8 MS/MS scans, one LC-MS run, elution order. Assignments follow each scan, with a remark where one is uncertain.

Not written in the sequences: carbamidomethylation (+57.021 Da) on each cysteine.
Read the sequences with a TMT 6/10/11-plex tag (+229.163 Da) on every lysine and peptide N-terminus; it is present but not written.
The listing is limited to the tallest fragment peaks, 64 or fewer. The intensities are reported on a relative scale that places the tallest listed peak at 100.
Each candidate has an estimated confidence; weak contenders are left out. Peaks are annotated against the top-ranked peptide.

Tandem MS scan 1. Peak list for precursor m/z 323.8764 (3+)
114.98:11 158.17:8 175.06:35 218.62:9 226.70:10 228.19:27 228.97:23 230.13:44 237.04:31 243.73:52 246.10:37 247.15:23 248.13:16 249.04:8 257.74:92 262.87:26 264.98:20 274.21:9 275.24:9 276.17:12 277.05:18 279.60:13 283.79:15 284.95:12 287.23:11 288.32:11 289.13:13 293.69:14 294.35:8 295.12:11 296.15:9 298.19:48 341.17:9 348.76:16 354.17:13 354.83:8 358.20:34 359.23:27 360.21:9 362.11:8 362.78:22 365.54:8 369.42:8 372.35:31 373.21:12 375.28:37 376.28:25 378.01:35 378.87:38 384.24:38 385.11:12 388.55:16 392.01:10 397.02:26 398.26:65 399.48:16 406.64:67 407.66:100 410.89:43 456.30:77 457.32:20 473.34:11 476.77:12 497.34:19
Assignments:
y1: 175.06
y2: 246.10
y3: 359.23
y4: 456.30
b1: 287.23
b2: 358.20
b3(2+): 257.74
b5(2+): 362.78
b6(2+): 398.26
y3 isotope: 360.21
y4 isotope: 457.32
Best candidate: GARPLAR, probability 90%

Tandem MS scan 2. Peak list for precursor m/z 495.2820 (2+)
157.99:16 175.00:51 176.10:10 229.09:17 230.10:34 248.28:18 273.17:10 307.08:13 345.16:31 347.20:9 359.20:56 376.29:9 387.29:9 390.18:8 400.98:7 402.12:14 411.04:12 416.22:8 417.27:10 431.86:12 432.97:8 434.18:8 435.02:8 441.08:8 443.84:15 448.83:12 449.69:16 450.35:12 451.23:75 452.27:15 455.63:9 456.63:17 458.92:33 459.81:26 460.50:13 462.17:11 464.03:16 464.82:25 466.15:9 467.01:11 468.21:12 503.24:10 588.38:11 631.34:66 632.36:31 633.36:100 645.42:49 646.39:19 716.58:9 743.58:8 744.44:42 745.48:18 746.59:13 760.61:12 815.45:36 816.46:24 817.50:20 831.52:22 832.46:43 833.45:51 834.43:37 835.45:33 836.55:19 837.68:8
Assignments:
y1: 175.00
y3: 359.20
y5: 588.38
y6: 645.42
b1: 345.16
b2: 402.12
b3: 503.24
b4: 631.34
b5: 744.44
b6: 815.45
y2-17: 229.09
b4 isotope: 632.36
y6 isotope: 646.39
b5 isotope: 745.48
b6 isotope: 816.46
Best candidate: DGTQIAR, probability 85%

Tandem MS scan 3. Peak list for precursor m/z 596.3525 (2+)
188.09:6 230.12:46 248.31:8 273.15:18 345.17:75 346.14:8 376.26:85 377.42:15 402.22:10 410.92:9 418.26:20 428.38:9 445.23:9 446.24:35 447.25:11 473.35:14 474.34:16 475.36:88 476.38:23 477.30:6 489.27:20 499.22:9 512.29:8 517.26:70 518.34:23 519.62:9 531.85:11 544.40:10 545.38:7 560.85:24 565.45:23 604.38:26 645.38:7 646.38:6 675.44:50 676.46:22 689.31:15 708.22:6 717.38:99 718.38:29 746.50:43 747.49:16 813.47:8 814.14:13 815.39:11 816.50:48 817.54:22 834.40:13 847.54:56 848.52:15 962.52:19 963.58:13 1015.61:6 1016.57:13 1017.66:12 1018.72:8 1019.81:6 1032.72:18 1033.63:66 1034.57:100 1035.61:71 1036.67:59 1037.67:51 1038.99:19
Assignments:
y1: 376.26
y2: 475.36
y3: 604.38
y4: 675.44
y5: 746.50
y6: 847.54
b1: 345.17
b2: 446.24
b3: 517.26
b5: 717.38
b6: 816.50
b3-18: 499.22
a2: 418.26
a3: 489.27
y1 isotope: 377.42
b2 isotope: 447.25
y2 isotope: 476.38
b3 isotope: 518.34
y4 isotope: 676.46
b5 isotope: 718.38
y5 isotope: 747.49
b6 isotope: 817.54
y6 isotope: 848.52
Best candidate: DTAAEVK, probability 95%

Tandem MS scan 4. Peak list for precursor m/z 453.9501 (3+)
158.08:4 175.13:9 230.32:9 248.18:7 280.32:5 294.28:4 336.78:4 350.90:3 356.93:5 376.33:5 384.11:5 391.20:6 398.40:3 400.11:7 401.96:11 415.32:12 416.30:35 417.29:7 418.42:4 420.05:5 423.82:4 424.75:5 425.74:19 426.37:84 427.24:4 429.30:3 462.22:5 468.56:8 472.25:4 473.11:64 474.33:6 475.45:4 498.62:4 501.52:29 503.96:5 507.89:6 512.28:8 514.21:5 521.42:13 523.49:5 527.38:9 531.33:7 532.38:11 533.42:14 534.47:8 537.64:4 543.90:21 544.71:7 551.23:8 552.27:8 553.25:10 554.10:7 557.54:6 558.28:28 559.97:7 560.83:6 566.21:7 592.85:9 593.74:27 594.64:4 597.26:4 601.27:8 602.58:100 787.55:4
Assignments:
y1: 175.13
y4: 416.30
y5: 531.33
b3(2+): 415.32
b4(2+): 473.11
b5(2+): 501.52
b6(2+): 558.28
b7(2+): 593.74
y4 isotope: 417.29
Best candidate: KLEDGLAR, probability 95%

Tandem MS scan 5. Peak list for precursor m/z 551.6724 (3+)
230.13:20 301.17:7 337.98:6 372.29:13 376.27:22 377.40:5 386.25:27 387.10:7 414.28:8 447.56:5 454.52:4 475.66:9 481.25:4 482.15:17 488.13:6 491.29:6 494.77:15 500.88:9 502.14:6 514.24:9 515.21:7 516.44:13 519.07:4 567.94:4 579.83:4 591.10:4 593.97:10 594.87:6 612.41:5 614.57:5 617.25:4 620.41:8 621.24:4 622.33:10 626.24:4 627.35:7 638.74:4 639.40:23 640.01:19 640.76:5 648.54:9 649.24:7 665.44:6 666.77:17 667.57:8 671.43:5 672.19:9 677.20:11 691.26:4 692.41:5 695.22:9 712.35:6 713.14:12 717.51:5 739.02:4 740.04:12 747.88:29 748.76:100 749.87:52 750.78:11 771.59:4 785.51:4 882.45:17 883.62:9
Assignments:
y1: 376.27
y2: 491.29
y3: 622.33
y4: 785.51
y5: 882.45
y6(2+): 620.41
y7(2+): 677.20
b1: 301.17
b2: 414.28
b3: 771.59
b5(2+): 516.44
b7(2+): 639.40
a2 or b3(2+): 386.25
y1 isotope: 377.40
y5 isotope: 883.62
Best candidate: ALKPYMDK, probability 98%

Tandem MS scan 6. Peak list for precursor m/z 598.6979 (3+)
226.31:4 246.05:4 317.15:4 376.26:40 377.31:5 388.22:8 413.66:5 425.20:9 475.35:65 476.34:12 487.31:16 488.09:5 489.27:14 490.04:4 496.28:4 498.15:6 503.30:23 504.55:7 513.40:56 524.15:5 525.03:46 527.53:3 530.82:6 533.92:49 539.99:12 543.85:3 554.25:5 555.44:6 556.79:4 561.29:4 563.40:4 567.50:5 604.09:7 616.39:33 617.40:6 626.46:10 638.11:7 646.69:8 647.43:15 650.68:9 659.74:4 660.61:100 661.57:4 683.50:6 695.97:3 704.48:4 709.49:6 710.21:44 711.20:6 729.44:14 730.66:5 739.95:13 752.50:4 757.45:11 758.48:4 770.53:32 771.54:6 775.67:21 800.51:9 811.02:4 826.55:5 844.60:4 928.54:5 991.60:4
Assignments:
y1: 376.26
y2: 475.35
b5: 757.45
b6: 844.60
b7: 991.60
b7(2+): 496.28
b8(2+): 539.99
b10(2+): 660.61
b11(2+): 710.21
b7-18(2+): 487.31
a5: 729.44
y9(2+) or b4-18: 626.46
y1 isotope: 377.31
y2 isotope: 476.34
b5 isotope: 758.48
Best candidate: LAETISFSQLVK, probability 80%

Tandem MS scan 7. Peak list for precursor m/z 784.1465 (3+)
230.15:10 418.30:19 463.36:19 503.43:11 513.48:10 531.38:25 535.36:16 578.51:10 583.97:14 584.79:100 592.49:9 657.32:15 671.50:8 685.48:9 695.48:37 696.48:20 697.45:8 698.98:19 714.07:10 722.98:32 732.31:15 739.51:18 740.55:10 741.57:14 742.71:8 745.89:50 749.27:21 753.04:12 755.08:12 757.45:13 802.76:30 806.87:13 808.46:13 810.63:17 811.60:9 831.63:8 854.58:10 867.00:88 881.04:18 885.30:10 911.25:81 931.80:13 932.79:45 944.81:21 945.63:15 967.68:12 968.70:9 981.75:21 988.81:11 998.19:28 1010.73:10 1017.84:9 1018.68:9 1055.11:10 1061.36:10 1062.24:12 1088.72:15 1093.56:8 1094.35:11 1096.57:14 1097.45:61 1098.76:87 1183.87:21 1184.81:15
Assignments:
y2: 463.36
y4: 739.51
y5: 810.63
y9(2+): 749.27
y14(2+): 1017.84
b2: 418.30
b3: 531.38
b5: 741.57
b6: 854.58
b9: 1183.87
b11(2+): 806.87
b13(2+): 944.81
a3: 503.43
y3 or b9(2+): 592.49
y4 isotope: 740.55
b5 isotope: 742.71
y5 isotope: 811.60
b9 isotope: 1184.81
Best candidate: STLPLLTLDKAFESK, probability 90%

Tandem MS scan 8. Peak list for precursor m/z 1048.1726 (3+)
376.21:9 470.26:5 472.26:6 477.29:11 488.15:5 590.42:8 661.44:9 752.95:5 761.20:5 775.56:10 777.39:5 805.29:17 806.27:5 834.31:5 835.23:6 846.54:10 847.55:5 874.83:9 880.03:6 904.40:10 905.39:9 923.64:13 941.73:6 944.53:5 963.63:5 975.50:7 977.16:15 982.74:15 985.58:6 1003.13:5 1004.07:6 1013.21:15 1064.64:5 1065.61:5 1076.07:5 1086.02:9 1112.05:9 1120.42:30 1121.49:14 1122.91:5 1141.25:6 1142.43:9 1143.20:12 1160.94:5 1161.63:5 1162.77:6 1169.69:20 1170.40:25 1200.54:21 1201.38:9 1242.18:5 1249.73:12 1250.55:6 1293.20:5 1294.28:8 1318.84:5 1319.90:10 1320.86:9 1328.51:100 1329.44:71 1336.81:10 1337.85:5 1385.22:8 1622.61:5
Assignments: nothing assigned
Best candidate: not identified

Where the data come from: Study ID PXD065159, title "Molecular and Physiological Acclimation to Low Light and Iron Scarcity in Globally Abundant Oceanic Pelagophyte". The sample under study is from Pelagomonas calceolata. The study examines how the marine pelagophyte Pelagomonas calceolata acclimates to combined iron and light limitation. Cultures grown at high or low light and iron replete, deplete, or iron-resupplied were sampled at day and night for TMT-labelled proteomics, pooled into five TMT 10-plex sets with internal reference channels and fractionated by high-pH chromatography. Cell pellets lysed, proteins reduced, alkylated, trypsin digested, C18 desalted, TMT10plex labelled with pooled reference channels, five sets fractionated by high-pH C18 and analysed on an LTQ Orbitrap Velos. Sample details: strain: CCMP1756; material: cells; medium: Aquil synthetic seawater; mixed conditions: iron replete, deplete and resupply at high and low light, day and night, plus pooled reference; fraction: 9. The proteins underwent trypsin digestion. The peptide ions were fragmented by CID; the mass spectrometer was LTQ Orbitrap Velos. Fragment tolerance: 0.5 m/z.